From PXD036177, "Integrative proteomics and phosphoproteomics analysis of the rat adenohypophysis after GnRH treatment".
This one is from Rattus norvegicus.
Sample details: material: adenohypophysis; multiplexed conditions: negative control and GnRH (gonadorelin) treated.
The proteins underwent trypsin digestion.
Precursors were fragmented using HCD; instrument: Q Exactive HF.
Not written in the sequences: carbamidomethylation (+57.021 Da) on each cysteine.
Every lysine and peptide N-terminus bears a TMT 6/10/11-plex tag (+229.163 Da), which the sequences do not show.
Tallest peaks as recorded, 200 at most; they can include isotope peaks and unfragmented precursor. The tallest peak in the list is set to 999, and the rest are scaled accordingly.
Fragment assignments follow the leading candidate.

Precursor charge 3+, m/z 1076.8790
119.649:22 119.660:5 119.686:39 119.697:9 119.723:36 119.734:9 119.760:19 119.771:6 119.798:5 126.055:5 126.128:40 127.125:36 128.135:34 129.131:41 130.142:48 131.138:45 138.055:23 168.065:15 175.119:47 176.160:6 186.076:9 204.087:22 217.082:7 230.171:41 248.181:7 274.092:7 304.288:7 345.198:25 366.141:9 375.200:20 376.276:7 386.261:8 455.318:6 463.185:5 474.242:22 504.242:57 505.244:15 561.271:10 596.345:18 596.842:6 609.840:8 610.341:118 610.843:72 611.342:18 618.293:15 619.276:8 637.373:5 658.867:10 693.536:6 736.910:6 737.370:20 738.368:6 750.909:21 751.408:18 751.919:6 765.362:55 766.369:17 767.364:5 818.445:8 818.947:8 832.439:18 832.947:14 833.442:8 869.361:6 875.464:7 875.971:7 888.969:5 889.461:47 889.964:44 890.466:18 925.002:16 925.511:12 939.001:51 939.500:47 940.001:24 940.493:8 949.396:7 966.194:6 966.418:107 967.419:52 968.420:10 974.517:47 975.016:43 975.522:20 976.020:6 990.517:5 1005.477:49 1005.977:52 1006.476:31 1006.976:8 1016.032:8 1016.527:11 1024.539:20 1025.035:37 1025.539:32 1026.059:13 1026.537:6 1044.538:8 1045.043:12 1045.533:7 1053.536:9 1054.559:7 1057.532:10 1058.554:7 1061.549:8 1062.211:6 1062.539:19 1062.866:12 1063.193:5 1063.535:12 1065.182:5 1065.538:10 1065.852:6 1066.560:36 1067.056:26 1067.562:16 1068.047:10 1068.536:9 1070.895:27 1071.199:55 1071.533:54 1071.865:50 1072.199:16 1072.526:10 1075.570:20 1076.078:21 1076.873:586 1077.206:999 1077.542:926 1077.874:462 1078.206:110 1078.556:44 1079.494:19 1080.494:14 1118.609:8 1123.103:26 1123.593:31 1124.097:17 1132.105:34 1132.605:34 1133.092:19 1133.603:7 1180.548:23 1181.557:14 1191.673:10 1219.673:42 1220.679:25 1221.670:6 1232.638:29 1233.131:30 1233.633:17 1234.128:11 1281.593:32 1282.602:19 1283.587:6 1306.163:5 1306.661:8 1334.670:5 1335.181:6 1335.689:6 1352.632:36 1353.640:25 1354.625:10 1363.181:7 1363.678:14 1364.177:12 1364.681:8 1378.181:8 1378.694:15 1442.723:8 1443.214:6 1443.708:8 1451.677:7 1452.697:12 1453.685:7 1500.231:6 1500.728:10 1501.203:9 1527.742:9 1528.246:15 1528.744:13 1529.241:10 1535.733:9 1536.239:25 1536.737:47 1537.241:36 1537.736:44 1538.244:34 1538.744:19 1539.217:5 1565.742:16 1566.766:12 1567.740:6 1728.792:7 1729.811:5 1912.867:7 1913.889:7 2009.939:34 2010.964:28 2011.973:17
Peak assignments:
175.119  y1 +R
375.200  y3 +AE
504.242  y4 +E
619.276  y5 +D
869.361  y7 +SY
966.418  y8 +P
1079.494  y9 +L
1180.548  y10 +T
1281.593  y11 +T
1352.632  y12 +A
1565.742  y14 +NV
1728.792  y15 +Y
1912.867  y17 +PS
2009.939  y18 +P
1005.477  y18^2
1232.638  y20^2 +PK
1306.163  y21^2 +F
1334.670  y22^2 +G
1378.181  y23^2 +S
1442.723  y24^2 +E
345.198  b1 +D
474.242  b2 +E
561.271  b3 +S
618.293  b4 +G
765.362  b5 +F
1219.673  b7 +PK
610.341  b7^2
658.867  b8^2 +P
750.909  b10^2 +PS
832.439  b11^2 +Y
889.461  b12^2 +N
939.001  b13^2 +V
974.517  b14^2 +A
1025.035  b15^2 +T
1132.105  b17^2 +TL
1363.181  b21^2
1527.742  b24^2 +EAE
949.396  y8-NH3
1016.032  b15-H2O^2
1016.527  b15-NH3^2
1066.560  b16-H2O^2
1123.103  b17-H2O^2
737.370  a5
1191.673  a7
1071.199  parent-NH3^3
1076.873  parent^3
217.082  int ES
455.318  int PK
463.185  int PSYD
230.171  whole tag
126.128  reporter
127.125  reporter
128.135  reporter
129.131  reporter
130.142  reporter
131.138  reporter
505.244  y4 isotope
610.843  b7^2 isotope
611.342  b7^2 2nd isotope
738.368  a5 isotope
751.408  b10^2 isotope
766.369  b5 isotope
832.947  b11^2 isotope
833.442  b11^2 2nd isotope
889.964  b12^2 isotope
890.466  b12^2 2nd isotope
939.500  b13^2 isotope
940.001  b13^2 2nd isotope
967.419  y8 isotope
968.420  y8 2nd isotope
975.016  b14^2 isotope
975.522  b14^2 2nd isotope
976.020  b14^2 3rd isotope
1005.977  y18^2 isotope
1006.476  y18^2 2nd isotope
1006.976  y18^2 3rd isotope
1025.539  b15^2 isotope
1067.056  b16-H2O^2 isotope
1067.562  b16-H2O^2 2nd isotope
1071.533  parent-NH3^3 isotope
1071.865  parent-NH3^3 2nd isotope
1072.199  parent-NH3^3 3rd isotope
1077.206  parent^3 isotope
1077.542  parent^3 2nd isotope
1077.874  parent^3 3rd isotope
1080.494  y9 isotope
1132.605  b17^2 isotope
1181.557  y10 isotope
1220.679  b7 isotope
1233.131  y20^2 isotope
1233.633  y20^2 2nd isotope
1234.128  y20^2 3rd isotope
1282.602  y11 isotope
1306.661  y21^2 isotope
1335.181  y22^2 isotope
1335.689  y22^2 2nd isotope
1353.640  y12 isotope
1363.678  b21^2 isotope
1364.177  b21^2 2nd isotope
1364.681  b21^2 3rd isotope
1378.694  y23^2 isotope
1443.214  y24^2 isotope
1443.708  y24^2 2nd isotope
1528.246  b24^2 isotope
1528.744  b24^2 2nd isotope
1529.241  b24^2 3rd isotope
Top candidate: DESGFPKPPSYNVATTLPSYDEAER
Reliability: 99%
Mass error: +3.8 ppm
Intensity explained: 81%
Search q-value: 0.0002
Protein match: NEDD4 family-interacting protein 1 (Ndfip1, Q5U2S1)
Location: 57-81
Protein's organism: Rattus norvegicus
Order not fixed by the main ion series: P6-K7, P9-S10, S19-Y20, A23-E24